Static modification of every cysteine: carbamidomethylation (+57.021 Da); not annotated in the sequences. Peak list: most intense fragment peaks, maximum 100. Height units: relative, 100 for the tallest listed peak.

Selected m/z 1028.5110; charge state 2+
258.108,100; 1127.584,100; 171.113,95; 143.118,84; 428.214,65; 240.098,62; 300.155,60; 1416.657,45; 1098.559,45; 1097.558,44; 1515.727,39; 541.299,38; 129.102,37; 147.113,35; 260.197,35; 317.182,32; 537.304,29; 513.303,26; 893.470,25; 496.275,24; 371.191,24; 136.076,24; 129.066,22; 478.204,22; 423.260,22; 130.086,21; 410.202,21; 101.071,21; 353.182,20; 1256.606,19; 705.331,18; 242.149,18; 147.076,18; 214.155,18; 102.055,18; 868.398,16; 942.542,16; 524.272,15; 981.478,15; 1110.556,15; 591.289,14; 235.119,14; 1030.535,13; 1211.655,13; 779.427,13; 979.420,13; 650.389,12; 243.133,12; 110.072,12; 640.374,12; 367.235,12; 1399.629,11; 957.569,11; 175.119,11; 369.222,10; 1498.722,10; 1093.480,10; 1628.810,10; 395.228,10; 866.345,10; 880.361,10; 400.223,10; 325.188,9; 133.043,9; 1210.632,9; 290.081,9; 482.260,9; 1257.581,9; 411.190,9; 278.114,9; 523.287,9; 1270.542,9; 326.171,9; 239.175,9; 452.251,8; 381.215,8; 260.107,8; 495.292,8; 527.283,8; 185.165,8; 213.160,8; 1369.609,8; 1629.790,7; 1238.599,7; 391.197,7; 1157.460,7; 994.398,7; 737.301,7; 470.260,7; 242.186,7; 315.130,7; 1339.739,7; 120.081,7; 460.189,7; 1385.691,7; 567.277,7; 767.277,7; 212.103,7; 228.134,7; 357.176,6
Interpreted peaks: 147.113 -> y1 | 260.197 -> y2 | 423.260 -> y3 | 537.304 -> y4 | 650.389 -> y5 | 779.427 -> y6 | 893.470 -> y7 | 1030.535 -> y8 | 1127.584 -> y9 | 1416.657 -> y11 | 1515.727 -> y12 | 1628.810 -> y13 | 171.113 -> b2 | 300.155 -> b3 | 428.214 -> b4 | 541.299 -> b5 | 129.102 -> y1-H2O | 130.086 -> y1-NH3 | 242.186 -> y2-H2O | 1110.556 -> y9-NH3 | 1399.629 -> y11-NH3 | 410.202 -> b4-H2O | 411.190 -> b4-NH3 | 523.287 -> b5-H2O | 524.272 -> b5-NH3 | 143.118 -> a2 | 513.303 -> a5 | 185.165 -> int IV-CO | 213.160 -> int IV | 214.155 -> int QI-CO | 228.134 -> int IN | 235.119 -> int PH | 240.098 -> int EQ-H2O | 242.149 -> int QI | 243.133 -> int LE | 258.108 -> int EQ | 260.107 -> int VC | 278.114 -> int NY | 290.081 -> int CE | 353.182 -> int LEQ-H2O | 357.176 -> int NEI | 371.191 -> int LEQ | 391.197 -> int INY | 470.260 -> int EQIV | 478.204 -> int EPHN | 591.289 -> int PHNEI | 705.331 -> int PHNEIN | 101.071 -> imm. Q | 102.055 -> imm. E | 110.072 -> imm. H | 133.043 -> imm. C(cam) | 136.076 -> imm. Y
Peptide: GLEQIVCEPHNEINYLK
Conf.: very strong, 99%
Other possibilities: n/a
Elemental formula: C90H142N24O29S; Intensity explained: 70%; Bond coverage: 14 of 16; Stretches of unproven order: G1-L2, C7-E8

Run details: The study's record names Homo sapiens and Mus musculus. The study profiles the proteome of exosomes and exomeres from cancer cell lines, tissue explants, plasma and other bodily fluids to find pan-exosome markers and cancer-specific exosomal protein biomarkers. Proteolysis: trypsin. The peptide ions were fragmented by HCD.